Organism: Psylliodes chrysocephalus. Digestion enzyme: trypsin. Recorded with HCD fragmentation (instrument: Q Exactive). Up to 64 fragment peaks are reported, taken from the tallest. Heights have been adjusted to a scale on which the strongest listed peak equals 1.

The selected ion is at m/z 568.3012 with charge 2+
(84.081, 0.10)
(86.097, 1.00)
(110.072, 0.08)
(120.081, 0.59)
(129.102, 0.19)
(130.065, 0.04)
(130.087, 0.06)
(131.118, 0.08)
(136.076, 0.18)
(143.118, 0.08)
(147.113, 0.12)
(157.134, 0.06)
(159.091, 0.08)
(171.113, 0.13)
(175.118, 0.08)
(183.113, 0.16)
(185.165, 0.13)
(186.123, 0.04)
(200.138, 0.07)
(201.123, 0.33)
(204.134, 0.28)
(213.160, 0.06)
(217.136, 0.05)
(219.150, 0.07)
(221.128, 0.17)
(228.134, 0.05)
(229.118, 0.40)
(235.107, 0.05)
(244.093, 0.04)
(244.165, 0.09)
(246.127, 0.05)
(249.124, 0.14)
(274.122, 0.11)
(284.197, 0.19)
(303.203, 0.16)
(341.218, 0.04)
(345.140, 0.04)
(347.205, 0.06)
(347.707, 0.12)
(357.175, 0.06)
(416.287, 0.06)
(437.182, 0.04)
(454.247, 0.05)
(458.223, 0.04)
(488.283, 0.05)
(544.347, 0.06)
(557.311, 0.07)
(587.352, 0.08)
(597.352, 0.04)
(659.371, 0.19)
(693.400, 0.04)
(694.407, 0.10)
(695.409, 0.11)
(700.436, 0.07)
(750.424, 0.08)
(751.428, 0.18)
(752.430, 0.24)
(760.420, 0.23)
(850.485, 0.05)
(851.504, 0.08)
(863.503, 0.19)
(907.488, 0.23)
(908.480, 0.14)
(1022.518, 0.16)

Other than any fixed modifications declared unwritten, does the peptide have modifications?
No, none to report.

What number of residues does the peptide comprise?
The peptide is 10 residues long.

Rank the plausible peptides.
#1 LDFTDQLVGK (99%)

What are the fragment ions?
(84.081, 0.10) [imm K-NH3]
(86.097, 1.00) [imm L/I]
(110.072, 0.08) [?]
(120.081, 0.59) [imm F]
(129.102, 0.19) [y1-H2O]
(130.065, 0.04) [?]
(130.087, 0.06) [y1-NH3]
(131.118, 0.08) [?]
(136.076, 0.18) [?]
(143.118, 0.08) [?]
(147.113, 0.12) [y1]
(157.134, 0.06) [?]
(159.091, 0.08) [?]
(171.113, 0.13) [?]
(175.118, 0.08) [?]
(183.113, 0.16) [?]
(185.165, 0.13) [LV-CO internal]
(186.123, 0.04) [y2-H2O]
(200.138, 0.07) [?]
(201.123, 0.33) [a2]
(204.134, 0.28) [y2]
(213.160, 0.06) [LV internal]
(217.136, 0.05) [?]
(219.150, 0.07) [?]
(221.128, 0.17) [FT-CO internal]
(228.134, 0.05) [?]
(229.118, 0.40) [b2]
(235.107, 0.05) [?]
(244.093, 0.04) [DQ internal]
(244.165, 0.09) [?]
(246.127, 0.05) [?]
(249.124, 0.14) [FT internal]
(274.122, 0.11) [?]
(284.197, 0.19) [?]
(303.203, 0.16) [y3]
(341.218, 0.04) [QLV internal]
(345.140, 0.04) [TDQ internal]
(347.205, 0.06) [?]
(347.707, 0.12) [?]
(357.175, 0.06) [DQL internal]
(416.287, 0.06) [y4]
(437.182, 0.04) [?]
(454.247, 0.05) [y8^2]
(458.223, 0.04) [TDQL internal]
(488.283, 0.05) [?]
(544.347, 0.06) [y5]
(557.311, 0.07) [?]
(587.352, 0.08) [?]
(597.352, 0.04) [?]
(659.371, 0.19) [y6]
(693.400, 0.04) [?]
(694.407, 0.10) [?]
(695.409, 0.11) [?]
(700.436, 0.07) [?]
(750.424, 0.08) [?]
(751.428, 0.18) [?]
(752.430, 0.24) [?]
(760.420, 0.23) [y7]
(850.485, 0.05) [?]
(851.504, 0.08) [?]
(863.503, 0.19) [?]
(907.488, 0.23) [y8]
(908.480, 0.14) [?]
(1022.518, 0.16) [y9]